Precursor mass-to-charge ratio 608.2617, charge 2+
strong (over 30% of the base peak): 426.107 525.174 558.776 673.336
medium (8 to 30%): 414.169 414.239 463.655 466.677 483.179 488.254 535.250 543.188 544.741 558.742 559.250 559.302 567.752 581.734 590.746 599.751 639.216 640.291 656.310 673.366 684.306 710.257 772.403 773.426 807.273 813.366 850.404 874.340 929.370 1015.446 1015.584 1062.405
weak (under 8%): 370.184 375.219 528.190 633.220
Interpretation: EAY(ph)VNANQAR
Confidence: secure
Molecular formula: C47H75N16O20P; Error: +0.6 ppm; Matched intensity: 49%; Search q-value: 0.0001; Protein match: Mini-chromosome maintenance complex-binding protein (MCMBP, Q9BTE3); Taxon: Homo sapiens; Observed mass: 1214.509 Da; Residues whose order the peaks leave open: E1-A2, N7-R10
Fragment annotation: b3-H2O = 426.107, y4 = 488.254, b4-H2O = 525.174, b4 = 543.188, y5 = 559.302, parent-NH3^2 = 599.751, b5-H2O = 639.216, y6-NH3 = 656.310, y6 = 673.336, b6-H2O = 710.257, y7 = 772.403, y8 = 1015.446

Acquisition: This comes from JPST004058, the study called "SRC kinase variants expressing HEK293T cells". The sample material stems from Homo sapiens. The sample: strain: HEK293T; material: cell lysate; extract: TiO2 phosphopeptide enrichment. Proteins were proteolysed with trypsin.